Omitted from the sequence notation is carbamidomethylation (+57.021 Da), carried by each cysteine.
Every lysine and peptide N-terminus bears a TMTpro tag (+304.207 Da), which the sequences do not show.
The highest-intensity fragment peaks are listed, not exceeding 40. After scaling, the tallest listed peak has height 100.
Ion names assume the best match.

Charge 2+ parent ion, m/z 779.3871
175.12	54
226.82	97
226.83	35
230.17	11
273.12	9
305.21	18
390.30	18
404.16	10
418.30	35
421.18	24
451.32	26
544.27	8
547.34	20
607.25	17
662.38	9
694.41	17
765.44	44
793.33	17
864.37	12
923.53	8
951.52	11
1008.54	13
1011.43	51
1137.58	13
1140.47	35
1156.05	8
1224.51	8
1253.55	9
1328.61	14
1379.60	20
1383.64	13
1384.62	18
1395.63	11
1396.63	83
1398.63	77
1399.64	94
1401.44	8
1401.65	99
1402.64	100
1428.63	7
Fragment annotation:
y(1): 175.12
y(3): 421.18
y(5): 607.25
y(6): 793.33
y(7): 864.37
y(8): 1011.43
y(9): 1140.47
b(1): 418.30
b(2): 547.34
b(3): 694.41
b(4): 765.44
b(5): 951.52
b(6): 1008.54
b(7): 1137.58
b(9): 1383.64
y(2)-17: 273.12
y(3)-17: 404.16
a(1): 390.30
a(5): 923.53
tag ion: 305.21
Best hit: IEFAWGEMDR (prob. 0.99)
Modifications: only the fixed ones; Formula: C64[13C]7H105N15[15N]2O20S; Precursor error: -1.4 ppm; Share of listed intensity explained: 37%; From protein: YusX protein (yusX, Q6MHE7); Protein positions: 450-459; Organism: Bdellovibrio bacteriovorus

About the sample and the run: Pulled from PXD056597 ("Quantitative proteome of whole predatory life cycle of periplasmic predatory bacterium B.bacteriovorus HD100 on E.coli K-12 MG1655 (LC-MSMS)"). The sample was taken from Bdellovibrio bacteriovorus HD100. Sample details: strain: HD100 and K-12 MG1655; material: cell pellet; genotype: wild type; medium: Ca/HEPES buffer. The proteins underwent trypsin digestion. Instrument of acquisition: Orbitrap Fusion Lumos.